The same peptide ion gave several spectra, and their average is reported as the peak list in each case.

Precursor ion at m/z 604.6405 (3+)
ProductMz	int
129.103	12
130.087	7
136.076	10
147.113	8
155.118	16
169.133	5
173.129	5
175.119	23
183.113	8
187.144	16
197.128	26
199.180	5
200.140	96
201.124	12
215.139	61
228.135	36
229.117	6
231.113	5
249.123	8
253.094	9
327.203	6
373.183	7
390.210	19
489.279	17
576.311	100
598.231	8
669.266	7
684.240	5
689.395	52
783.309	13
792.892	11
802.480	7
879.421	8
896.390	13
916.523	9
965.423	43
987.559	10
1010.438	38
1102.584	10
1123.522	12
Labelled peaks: y1 +R = 175.119; y3 +SQ = 390.210; y4 +V = 489.279; y5 +S = 576.311; y6 +I = 689.395; y7 +I = 802.480; y8 +N = 916.523; y9 +A = 987.559; y10 +D = 1102.584; y14++ = 792.892; b2 +[Carbamidomethyl]-AV = 228.135; b3 +V = 327.203; b8 = 896.390; b9 +N = 1010.438; b10 +I = 1123.522; y3-NH3 = 373.183; a2 = 200.140; internal-IS-CO = 173.129; internal-IS-H2O = 183.113; internal-IS = 201.124; internal-VM = 231.113; internal-DH = 253.094
Peptide candidates:
  [Carbamidomethyl]-AVVMDHDANIISVSQR, probability 0.99
PTMs: carbamidomethylation on the N-terminus; Chemical formula: C75H126N24O26S; Calculated mass: 1810.8996 Da; Backbone bonds with an ion: 11 of 15; Source protein: Glycerol kinase (glpK, P0A6F3); Location: 19-34

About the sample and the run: The analysed material came from Escherichia coli. The fragmentation method was HCD.